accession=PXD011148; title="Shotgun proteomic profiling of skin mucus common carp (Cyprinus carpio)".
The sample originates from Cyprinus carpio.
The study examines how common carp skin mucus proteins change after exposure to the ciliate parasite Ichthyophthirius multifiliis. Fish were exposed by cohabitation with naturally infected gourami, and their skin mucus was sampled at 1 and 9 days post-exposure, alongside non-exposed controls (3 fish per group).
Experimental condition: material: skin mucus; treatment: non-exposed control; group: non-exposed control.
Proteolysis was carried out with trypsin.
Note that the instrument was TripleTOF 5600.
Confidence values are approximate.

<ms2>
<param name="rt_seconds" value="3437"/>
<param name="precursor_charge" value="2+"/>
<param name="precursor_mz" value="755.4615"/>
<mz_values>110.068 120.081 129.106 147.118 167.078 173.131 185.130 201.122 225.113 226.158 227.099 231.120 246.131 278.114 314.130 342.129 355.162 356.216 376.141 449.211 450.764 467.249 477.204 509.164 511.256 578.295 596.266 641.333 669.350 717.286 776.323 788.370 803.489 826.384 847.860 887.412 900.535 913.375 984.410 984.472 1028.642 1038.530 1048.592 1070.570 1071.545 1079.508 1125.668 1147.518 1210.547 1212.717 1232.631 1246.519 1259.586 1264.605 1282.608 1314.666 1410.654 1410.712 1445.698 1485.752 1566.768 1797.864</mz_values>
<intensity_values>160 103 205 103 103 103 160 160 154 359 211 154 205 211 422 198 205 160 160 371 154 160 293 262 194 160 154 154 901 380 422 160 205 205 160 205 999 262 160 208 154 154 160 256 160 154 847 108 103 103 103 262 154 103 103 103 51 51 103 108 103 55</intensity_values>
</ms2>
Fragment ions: 803.489 = y_7 | 900.535 = y_8 | 450.764 = y_8++ | 1028.642 = y_9 | 1125.668 = y_10 | 1212.717 = y_11 | 185.130 = b_2 | 120.081 = immonium F
Best hit: AILSPKPPGTFLLR (confidence 0.90)
PTMs: none
Chemical formula: C72H120N18O17
Backbone bonds with an ion: 6 of 13
Observed mass: 1508.908 Da
Residues whose order the peaks leave open: A1-I2, P8-R14